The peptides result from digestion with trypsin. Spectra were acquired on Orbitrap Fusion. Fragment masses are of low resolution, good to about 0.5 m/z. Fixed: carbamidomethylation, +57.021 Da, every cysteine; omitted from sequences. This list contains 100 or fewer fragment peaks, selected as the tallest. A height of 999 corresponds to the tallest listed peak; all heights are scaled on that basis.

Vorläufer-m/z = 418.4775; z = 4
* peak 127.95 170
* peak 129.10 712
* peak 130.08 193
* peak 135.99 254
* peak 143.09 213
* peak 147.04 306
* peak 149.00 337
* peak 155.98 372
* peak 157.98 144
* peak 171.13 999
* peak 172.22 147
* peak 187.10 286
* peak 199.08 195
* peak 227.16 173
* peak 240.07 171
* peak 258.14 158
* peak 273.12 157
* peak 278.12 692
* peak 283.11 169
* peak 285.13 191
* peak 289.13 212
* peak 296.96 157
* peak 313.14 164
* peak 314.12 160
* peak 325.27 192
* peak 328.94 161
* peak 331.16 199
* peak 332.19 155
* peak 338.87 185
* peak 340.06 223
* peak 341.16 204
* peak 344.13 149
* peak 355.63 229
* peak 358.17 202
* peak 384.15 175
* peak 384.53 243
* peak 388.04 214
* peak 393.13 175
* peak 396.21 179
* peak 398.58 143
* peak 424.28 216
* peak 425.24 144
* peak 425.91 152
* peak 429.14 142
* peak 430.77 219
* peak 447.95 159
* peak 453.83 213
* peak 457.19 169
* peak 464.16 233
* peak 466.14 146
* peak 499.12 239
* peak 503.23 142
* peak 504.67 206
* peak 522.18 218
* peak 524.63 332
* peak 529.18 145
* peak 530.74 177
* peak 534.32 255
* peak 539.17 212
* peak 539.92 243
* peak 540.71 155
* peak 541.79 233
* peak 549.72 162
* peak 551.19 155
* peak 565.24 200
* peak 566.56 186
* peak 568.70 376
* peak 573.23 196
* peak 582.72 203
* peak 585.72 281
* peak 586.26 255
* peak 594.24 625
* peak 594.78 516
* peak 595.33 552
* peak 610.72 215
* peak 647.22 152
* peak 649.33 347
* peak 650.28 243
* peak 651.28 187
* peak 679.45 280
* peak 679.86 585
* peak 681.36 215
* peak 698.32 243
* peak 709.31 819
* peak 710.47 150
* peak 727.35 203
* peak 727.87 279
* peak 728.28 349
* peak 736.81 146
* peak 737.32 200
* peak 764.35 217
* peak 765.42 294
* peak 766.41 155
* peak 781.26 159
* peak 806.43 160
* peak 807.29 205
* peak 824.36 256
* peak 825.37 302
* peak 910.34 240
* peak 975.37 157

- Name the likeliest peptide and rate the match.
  {"VVDGLGRPIDGKGEMK": "firm"}

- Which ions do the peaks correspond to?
  129.10 = y1-18 | 147.04 = y1 | 171.13 = a2 | 199.08 = b2 | 278.12 = y2 | 464.16 = y4 | 524.63 = y15^3+ | 594.24 = y11^2+ | 649.33 = y6 | 679.86 = y13^2+ | 736.81 = y14^2+ | 764.35 = y7

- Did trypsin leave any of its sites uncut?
  Missed cleavages: 1; C-terminal to K12.

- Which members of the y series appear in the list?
  y1, y2, y4, y6, y7, y11, y13, y14 and y15.

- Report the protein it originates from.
  ATP synthase subunit alpha (atpA, Q112Z6), residues 108 to 123.